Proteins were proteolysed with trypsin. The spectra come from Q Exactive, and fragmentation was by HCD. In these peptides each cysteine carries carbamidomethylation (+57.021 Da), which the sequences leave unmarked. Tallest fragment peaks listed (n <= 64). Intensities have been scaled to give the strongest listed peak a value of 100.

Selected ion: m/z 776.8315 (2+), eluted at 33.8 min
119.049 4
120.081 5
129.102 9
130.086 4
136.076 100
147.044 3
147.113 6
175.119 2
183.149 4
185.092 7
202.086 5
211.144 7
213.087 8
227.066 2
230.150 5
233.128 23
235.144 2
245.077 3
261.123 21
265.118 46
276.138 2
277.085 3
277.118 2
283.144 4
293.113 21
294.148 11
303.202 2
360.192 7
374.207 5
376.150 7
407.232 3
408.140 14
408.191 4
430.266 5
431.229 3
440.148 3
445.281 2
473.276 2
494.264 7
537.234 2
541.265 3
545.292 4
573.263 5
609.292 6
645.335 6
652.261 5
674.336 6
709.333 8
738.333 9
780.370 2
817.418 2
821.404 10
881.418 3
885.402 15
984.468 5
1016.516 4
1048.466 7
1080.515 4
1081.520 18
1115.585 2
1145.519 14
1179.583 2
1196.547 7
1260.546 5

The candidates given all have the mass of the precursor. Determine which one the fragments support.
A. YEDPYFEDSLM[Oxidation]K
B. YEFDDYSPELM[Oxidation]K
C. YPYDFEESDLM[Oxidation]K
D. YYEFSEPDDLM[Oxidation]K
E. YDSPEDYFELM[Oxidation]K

Chosen: A (YEDPYFEDSLM[Oxidation]K). The number of matched b and y ions is 13 for A, 5 for B, 6 for C, 3 for D and 3 for E.

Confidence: high
Ion assignments: 147.113 y(1), 294.148 y(2), 407.232 y(3), 494.264 y(4), 609.292 y(5), 738.333 y(6), 885.402 y(7), 1048.466 y(8), 1145.519 y(9), 573.263 y(9) 2+, 1260.546 y(10), 293.113 b(2), 408.140 b(3), 129.102 y(1)-H2O, 130.086 y(1)-NH3, 230.150 y(2)-CH4SO, 276.138 y(2)-H2O, 277.118 y(2)-NH3, 430.266 y(4)-CH4SO, 545.292 y(5)-CH4SO, 674.336 y(6)-CH4SO, 821.404 y(7)-CH4SO, 984.468 y(8)-CH4SO, 1081.520 y(9)-CH4SO, 541.265 y(9)-CH4SO 2+, 1196.547 y(10)-CH4SO, 265.118 a(2), 185.092 int. DP-CO, 213.087 int. DP, 227.066 int. ED-H2O, 233.128 int. PY-CO, 245.077 int. ED, 261.123 int. PY, 376.150 int. DPY, 408.191 int. PYF, 537.234 int. PYFE, 652.261 int. PYFED, 120.081 imm F, 136.076 imm Y